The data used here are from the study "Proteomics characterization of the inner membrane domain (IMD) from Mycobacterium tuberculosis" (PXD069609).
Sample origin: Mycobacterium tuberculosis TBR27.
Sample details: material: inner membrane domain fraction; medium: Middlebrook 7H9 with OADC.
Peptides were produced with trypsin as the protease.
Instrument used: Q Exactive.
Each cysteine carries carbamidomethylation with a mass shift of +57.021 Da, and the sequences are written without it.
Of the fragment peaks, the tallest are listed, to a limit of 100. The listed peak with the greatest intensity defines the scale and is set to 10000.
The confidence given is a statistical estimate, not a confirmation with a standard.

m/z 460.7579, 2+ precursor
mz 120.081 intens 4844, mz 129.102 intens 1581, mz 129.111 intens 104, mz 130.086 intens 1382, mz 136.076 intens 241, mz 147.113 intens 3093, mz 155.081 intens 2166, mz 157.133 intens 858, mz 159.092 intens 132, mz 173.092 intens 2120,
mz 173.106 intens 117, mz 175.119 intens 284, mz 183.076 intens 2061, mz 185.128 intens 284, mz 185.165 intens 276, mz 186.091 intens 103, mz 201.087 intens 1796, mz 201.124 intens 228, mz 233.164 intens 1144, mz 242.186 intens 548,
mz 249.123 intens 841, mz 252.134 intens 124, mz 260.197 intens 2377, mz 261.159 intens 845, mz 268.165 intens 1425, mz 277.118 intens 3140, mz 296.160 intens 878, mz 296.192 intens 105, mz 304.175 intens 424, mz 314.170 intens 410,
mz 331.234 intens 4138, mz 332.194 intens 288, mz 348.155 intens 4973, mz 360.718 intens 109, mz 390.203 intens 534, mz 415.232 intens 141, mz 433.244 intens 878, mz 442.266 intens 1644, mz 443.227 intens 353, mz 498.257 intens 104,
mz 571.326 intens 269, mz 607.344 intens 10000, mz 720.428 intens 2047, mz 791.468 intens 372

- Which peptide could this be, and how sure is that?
  EAIFEALK
Certainty: near certain, 99%

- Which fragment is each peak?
  607.344 y5
348.155 FEA internal
120.081 F immonium
331.234 y3
277.118 FE internal
147.113 y1
260.197 y2
173.092 a2
183.076 b2-H2O
720.428 y6
201.087 b2
442.266 y4-H2O
129.102 y1-H2O
130.086 y1-NH3
233.164 IF-CO internal
296.160 b3-H2O
157.133 AI-CO internal
261.159 IF internal
249.123 FE-CO internal
242.186 y2-H2O
390.203 IFE internal
304.175 y5²⁺
314.170 b3
791.468 y7
443.227 b4-H2O
332.194 AIF internal
185.128 AI internal
360.718 y6²⁺

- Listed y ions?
  y1, y2, y3, y5, y6 and y7.

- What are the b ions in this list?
  b2 and b3.

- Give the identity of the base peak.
  m/z 607.344 is labelled y5, which refers to the last 5 residues (FEALK), charge 1+.